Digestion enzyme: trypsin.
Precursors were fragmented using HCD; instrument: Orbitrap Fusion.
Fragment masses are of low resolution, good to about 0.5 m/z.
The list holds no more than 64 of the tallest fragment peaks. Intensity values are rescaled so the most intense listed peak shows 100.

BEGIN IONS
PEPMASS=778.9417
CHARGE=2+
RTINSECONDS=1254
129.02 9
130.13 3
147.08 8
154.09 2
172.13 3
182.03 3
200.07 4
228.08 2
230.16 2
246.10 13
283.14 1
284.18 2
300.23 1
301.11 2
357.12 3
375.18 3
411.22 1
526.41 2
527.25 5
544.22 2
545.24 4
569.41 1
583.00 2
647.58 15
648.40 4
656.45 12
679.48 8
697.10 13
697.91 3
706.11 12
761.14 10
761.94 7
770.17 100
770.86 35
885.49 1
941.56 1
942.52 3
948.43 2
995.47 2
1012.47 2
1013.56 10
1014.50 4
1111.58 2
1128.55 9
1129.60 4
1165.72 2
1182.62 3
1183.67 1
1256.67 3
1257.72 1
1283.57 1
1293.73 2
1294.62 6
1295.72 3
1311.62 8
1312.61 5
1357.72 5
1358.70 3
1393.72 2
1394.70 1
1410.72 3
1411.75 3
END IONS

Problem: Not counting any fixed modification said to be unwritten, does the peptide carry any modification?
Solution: No, there is none to report.

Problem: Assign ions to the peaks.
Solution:
y1-H2O 129.02
y1 147.08
a2 172.13
b2-H2O 182.03
b2 200.07
y2-H2O 228.08
y2 246.10
b3 301.11
y3-H2O 357.12
y3 375.18
b4-H2O 411.22
b5 544.22
y5 545.24
b13++ 656.45
y13++ 679.48
b14++ or y14-H2O++ 706.11
parent-H2O++ 770.17
parent-NH3++ 770.86
y9 942.52
b10 1012.47
y10 1013.56
y10 M+1 1014.50
y11 1128.55
y11 M+1 1129.60
b12 1182.62
b12 M+1 1183.67
y12 1256.67
y12 M+1 1257.72
b13-NH3 1294.62
b13-NH3 M+1 1295.72
b13 1311.62
b13 M+1 1312.61
y13 1357.72
y13 M+1 1358.70
b14-NH3 1393.72
b14-NH3 M+1 1394.70
y14-NH3 1411.75

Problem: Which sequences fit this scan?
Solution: QATKDAGRIAGLEVK, confident, 99%

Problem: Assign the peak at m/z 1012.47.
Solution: m/z 1012.47 is b10: the first 10 residues (QATKDAGRIA), charge 1+.

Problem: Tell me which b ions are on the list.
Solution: b2, b3, b5, b10, b12 and b13.

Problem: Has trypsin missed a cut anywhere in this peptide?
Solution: Cleavage did not occur after K4 and R8; the total is 2.

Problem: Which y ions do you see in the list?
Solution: y1, y2, y3, y5, y9, y10, y11, y12 and y13.